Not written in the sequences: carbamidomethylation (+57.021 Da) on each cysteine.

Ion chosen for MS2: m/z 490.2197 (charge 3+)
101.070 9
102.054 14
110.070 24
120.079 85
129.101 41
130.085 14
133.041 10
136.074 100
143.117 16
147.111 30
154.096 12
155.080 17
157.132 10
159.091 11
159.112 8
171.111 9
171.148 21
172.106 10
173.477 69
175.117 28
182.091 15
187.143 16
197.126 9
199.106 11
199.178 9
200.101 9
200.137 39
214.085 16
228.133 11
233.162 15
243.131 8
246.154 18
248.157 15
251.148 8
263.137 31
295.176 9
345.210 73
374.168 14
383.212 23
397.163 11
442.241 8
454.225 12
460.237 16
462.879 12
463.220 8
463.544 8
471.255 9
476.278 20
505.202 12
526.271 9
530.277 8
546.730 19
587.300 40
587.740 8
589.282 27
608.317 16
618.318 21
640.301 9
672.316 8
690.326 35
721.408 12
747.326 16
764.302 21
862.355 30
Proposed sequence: QAIFM(ox)DCGFHAR (firm)
Formula: C63H93N19O18S2; Error: -1.0 ppm; Explained intensity: 29%; Backbone bonds with an ion: 9 of 11; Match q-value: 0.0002; Measured neutral mass: 1467.637 Da; Residues the ladder does not order: Q1-A2, I3-F4
Ions assigned: 101.07 [a1] | 110.07 [H immonium] | 120.08 [F immonium] | 133.04 [C(cam) immonium] | 172.11 [a2] | 175.12 [y1] | 182.09 [b2-H2O] | 200.10 [b2] | 246.15 [y2] | 295.18 [b3-H2O] | 374.17 [y6^2] | 383.21 [y3] | 442.24 [b4-H2O] | 505.20 [y8^2] | 530.28 [y4] | 587.30 [y5] | 747.33 [y6] | 862.36 [y7]
Further peaks fit a co-eluting peptide: NIKDFYTEDPTK, charge 3, m/z 490.91; its peaks: 147.11 [y1] | 228.13 [b2] | 248.16 [y2] | 345.21 [y3] | 460.24 [y4] | 471.26 [b4] | 589.28 [y5] | 618.32 [b5] | 690.33 [y6]

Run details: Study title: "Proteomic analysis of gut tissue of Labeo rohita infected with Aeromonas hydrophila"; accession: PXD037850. Organism(s): Labeo rohita. Recorded for this sample: material: intestine tissue; treatment: vehicle (PBS injection); time: 48 hours post infection. The digesting enzyme was trypsin. The fragmentation method was HCD, and the measurements were made on Orbitrap Fusion.